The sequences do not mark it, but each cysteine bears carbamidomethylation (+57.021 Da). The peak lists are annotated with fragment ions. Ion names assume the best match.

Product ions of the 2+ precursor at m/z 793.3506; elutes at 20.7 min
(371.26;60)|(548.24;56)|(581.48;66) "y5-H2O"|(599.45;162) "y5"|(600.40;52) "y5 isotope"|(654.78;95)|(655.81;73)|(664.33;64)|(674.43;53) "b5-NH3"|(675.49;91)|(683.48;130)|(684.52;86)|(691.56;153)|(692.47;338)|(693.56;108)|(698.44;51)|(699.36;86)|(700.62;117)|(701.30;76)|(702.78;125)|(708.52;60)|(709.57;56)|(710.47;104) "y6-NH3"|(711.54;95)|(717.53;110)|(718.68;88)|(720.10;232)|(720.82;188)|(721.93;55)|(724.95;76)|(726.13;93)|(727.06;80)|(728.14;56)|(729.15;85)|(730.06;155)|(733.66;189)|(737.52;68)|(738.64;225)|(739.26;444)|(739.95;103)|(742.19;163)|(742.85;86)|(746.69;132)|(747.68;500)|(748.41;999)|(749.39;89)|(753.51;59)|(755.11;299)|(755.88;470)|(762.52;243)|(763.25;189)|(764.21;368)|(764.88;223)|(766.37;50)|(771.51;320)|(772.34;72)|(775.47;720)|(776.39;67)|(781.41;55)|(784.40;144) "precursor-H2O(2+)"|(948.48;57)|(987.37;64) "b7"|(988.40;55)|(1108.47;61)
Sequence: LKECCDKPLLEK + an iron(III) ion in place of three protons (+52.911 Da) (site open)
Match confidence: 40%
Runners-up: anything else (60%)
Measured neutral mass: 1584.687 Da

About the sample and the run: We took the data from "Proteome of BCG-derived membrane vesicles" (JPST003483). Source organism: Mycobacterium tuberculosis variant bovis BCG. The proteomes of membrane vesicles (extracellular vesicles) from Mycobacterium bovis BCG were compared between two culture conditions: static culture in Sauton's medium, used for vaccine production, and planktonic culture in Mueller-Hinton II broth. Two samples came from each condition. Conditions of this sample: strain: BCG; material: membrane vesicles; extract: SDS-PAGE in-gel tryptic digest. Proteolysis was carried out with trypsin. Spectrometer: LTQ Orbitrap Velos Pro. Fragments were measured at unit resolution, so match them within 0.5 m/z.